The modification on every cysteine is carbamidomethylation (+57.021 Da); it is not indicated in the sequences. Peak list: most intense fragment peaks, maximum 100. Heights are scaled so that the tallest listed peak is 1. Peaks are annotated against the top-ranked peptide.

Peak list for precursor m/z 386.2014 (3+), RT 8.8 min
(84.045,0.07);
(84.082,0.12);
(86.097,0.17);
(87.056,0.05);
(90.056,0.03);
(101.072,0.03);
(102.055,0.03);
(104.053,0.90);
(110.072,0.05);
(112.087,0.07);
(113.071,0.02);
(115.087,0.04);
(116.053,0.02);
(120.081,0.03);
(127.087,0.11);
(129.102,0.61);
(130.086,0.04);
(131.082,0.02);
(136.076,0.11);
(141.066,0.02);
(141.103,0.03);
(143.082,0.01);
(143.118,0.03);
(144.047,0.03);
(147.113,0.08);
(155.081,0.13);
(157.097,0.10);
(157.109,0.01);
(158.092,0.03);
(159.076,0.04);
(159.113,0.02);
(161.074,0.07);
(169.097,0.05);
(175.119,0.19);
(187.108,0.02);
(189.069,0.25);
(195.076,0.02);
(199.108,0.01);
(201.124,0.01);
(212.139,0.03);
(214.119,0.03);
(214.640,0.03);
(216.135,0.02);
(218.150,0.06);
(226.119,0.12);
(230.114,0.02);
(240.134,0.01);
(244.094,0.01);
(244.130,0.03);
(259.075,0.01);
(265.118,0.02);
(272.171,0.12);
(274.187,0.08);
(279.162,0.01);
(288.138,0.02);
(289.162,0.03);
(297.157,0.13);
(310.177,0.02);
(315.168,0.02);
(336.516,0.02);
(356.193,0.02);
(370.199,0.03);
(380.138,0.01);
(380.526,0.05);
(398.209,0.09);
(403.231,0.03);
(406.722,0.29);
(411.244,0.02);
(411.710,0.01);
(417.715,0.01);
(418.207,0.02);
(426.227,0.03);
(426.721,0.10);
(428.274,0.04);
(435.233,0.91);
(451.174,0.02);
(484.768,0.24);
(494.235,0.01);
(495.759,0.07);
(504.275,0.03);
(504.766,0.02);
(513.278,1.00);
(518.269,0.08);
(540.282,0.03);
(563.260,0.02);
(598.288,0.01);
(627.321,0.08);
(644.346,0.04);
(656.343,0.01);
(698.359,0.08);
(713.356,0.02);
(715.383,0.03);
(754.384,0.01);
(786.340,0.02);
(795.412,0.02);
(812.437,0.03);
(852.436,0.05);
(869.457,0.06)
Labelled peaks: y_1 +R = 175.119, y_2 +P = 272.171, y_3 +R = 428.274, y_3^2+ = 214.640, y_4^2+ +E = 279.162, y_5 +S = 644.346, y_6 +A = 715.383, y_7 +P = 812.437, y_7^2+ = 406.722, y_8 +G = 869.457, y_8^2+ = 435.233, y_9^2+ +V = 484.768, y_10^2+ +G = 513.278, b_2 +MG = 189.069, b_3 +V = 288.138, y_1-H2O = 157.109, y_1-NH3 = 158.092, y_3-NH3 = 411.244, y_5-NH3 = 627.321, y_6-NH3 = 698.359, y_7-NH3 = 795.412, y_7-NH3^2+ = 398.209, y_8-NH3 = 852.436, y_8-H2O^2+ = 426.227, y_8-NH3^2+ = 426.721, y_10-H2O^2+ = 504.275, y_10-NH3^2+ = 504.766, a_2 = 161.074, prec-NH3^3+ = 380.526, int GP-CO = 127.087, int GV-CO = 129.102, int AS-CO = 131.082, int AS-H2O = 141.066, int PA-CO = 141.103, int GP = 155.081, int GV = 157.097, int AS = 159.076, int PA = 169.097, int GVG = 214.119, int GPA = 226.119, imm E-H2O = 84.045, imm E = 102.055, imm M = 104.053, imm R-NH3 = 112.087
ID: MGVGPASERPR, 0.99
Molecular formula: C47H81N17O15S | Mass error: +0.4 ppm | Backbone bonds with an ion: 10 of 10 | Protein: Tim44-like domain-containing protein (MXAN_3756, Q1D5Y5) | Protein's organism: Myxococcus xanthus | Observed mass: 1155.582 Da | Order not shown by the fragments: none

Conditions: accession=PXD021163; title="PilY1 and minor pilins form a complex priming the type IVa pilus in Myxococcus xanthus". Sample origin: Myxococcus xanthus DK 1622. The sample: strain: DK1622 derivative. Proteolytic enzyme: trypsin. Note that the instrument was Q Exactive.